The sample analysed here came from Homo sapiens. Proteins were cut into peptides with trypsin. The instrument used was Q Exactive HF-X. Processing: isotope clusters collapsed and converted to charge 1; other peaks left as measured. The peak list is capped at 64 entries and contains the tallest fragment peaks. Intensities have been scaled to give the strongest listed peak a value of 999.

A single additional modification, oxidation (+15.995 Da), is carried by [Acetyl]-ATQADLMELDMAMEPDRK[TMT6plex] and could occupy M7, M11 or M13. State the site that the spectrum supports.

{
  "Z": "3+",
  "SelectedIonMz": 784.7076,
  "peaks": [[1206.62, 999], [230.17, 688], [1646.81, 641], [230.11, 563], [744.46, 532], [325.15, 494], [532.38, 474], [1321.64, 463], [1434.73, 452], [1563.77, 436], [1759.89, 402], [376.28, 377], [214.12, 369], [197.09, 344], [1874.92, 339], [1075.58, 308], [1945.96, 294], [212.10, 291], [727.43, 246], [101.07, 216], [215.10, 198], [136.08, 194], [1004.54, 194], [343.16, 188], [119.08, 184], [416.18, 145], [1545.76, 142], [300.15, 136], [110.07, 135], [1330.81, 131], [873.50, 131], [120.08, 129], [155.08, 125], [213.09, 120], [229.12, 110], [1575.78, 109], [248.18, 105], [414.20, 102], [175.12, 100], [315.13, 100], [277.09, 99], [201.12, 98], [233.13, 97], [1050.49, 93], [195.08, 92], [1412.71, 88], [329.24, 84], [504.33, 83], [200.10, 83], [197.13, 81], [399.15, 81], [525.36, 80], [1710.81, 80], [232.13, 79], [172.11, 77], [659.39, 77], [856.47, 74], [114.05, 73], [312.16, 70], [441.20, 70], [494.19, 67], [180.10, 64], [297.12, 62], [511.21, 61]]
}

Checked against y8 at 1206.62, y9 at 1321.64 and y10 at 1434.73: M7 fits, no fit for M11. The ion evidence from y8 at 1206.62, y9 at 1321.64 and y10 at 1434.73 matches a modified M7 and not a modification on M13. The residue carrying it is M7: [Acetyl]-ATQADLM[Oxidation]ELDMAMEPDRK[TMT6plex].

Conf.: 99%
Peak annotations: 376.28 y1, 532.38 y2, 744.46 y4, 873.50 y5, 1004.54 y6, 1075.58 y7, 1206.62 y8, 1321.64 y9, 1434.73 y10, 1563.77 y11, 1710.81 y12, 114.05 b1, 215.10 b2, 343.16 b3, 414.20 b4, 727.43 y4-NH3, 856.47 y5-NH3, 1545.76 y11-H2O, 1646.81 y12-CH4SO, 1759.89 y13-CH4SO, 1874.92 y14-CH4SO, 1945.96 y15-CH4SO, 197.09 b2-H2O, 325.15 b3-H2O, 511.21 b5-H2O, 172.11 int(QA-CO), 200.10 int(QA), 201.12 int(DL-CO), 212.10 int(TQ-H2O), 213.09 int(PD), 229.12 int(DL), 230.11 int(TQ), 277.09 int(M[Oxidation]E), 315.13 int(QAD), 416.18 int(TQAD), 101.07 immonium Q, 230.17 intact tag